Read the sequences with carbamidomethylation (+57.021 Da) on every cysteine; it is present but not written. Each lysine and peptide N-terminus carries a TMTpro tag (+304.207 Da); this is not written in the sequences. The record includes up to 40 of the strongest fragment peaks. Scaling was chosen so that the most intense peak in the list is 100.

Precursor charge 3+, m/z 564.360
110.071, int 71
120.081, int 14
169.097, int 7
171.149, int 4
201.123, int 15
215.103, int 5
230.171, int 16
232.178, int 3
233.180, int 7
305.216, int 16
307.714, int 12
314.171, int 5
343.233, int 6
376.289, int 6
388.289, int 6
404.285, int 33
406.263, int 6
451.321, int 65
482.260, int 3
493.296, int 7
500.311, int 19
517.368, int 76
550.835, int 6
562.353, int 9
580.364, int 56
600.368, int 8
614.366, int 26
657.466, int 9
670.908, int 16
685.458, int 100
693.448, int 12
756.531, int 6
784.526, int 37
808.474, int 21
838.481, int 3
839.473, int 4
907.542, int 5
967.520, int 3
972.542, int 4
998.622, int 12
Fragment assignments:
169.097,internal PA
215.103,internal VD
305.216,intact tag
314.171,internal VVD
376.289,a1
404.285,b1
451.321,y1
482.260,internal PAVVD
517.368,b2
562.353,y2-H2O
580.364,y2
657.466,a4
685.458,b4
693.448,y3
756.531,a5
784.526,b5
808.474,y4
907.542,y5
998.622,b7
Proposed sequence: VLPAVVDIEK
Confidence: 99%
Other contenders: none close
Intensity explained: 65% | Cleavages seen: 8 of 9 | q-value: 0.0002 | From protein: Very large A-kinase anchor protein (CRYBG3, Q68DQ2) | Organism: Homo sapiens | Observed mass: 1690.058 Da

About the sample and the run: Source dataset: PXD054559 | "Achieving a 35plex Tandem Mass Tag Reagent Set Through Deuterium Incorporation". Source organism: Homo sapiens. Experimental condition: material: cells. For digestion, trypsin was used. Fragmentation was carried out by HCD.